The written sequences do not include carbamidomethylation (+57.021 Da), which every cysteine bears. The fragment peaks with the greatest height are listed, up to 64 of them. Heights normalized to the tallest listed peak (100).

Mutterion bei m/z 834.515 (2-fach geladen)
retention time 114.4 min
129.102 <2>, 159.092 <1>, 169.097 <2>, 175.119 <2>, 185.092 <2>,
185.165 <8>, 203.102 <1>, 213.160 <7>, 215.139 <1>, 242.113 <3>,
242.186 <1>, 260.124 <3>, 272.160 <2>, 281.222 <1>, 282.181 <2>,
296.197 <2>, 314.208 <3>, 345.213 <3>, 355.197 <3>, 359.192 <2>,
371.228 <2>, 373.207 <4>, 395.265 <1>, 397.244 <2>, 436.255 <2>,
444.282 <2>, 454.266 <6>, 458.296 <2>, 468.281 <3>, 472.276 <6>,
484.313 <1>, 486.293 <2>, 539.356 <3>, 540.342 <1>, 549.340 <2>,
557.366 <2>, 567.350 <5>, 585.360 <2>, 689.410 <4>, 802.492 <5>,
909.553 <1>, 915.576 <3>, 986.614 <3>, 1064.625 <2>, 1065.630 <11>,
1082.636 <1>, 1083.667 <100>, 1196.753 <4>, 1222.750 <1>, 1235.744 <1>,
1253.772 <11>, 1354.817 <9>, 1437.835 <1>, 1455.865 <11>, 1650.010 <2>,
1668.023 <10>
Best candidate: VLTTGLPALISWIKR - almost certain
Modifications: none
Organism: Apis mellifera
Neutral mass: 1667.015 Da
Order taken from the database: V1-L2, S11-K14
Annotated peaks: 159.092 imm(W), 169.097 internal PA, 175.119 y(1), 185.092 internal TT-H2O, 185.165 a(2), 203.102 internal TT, 213.160 b(2), 215.139 internal LT, 242.113 internal TTG-H2O, 242.186 internal IK, 260.124 internal TTG, 272.160 internal TGL, 282.181 internal LPA, 296.197 b(3)-H2O, 314.208 b(3), 373.207 internal LTTG, 395.265 internal LPAL, 397.244 b(4)-H2O, 444.282 a(5), 454.266 b(5)-H2O, 458.296 y(7)^2, 472.276 b(5), 557.366 a(6), 567.350 b(6)-H2O, 585.360 b(6), 689.410 y(5), 802.492 y(6), 915.576 y(7), 986.614 y(8), 1083.667 y(9), 1196.753 y(10), 1253.772 y(11), 1354.817 y(12), 1455.865 y(13), 1668.023 prec

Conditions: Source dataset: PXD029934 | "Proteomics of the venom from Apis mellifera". Derived from Apis mellifera. The sample: material: crude venom. Proteolytic enzyme: trypsin. Mass spectrometer: Q Exactive HF-X.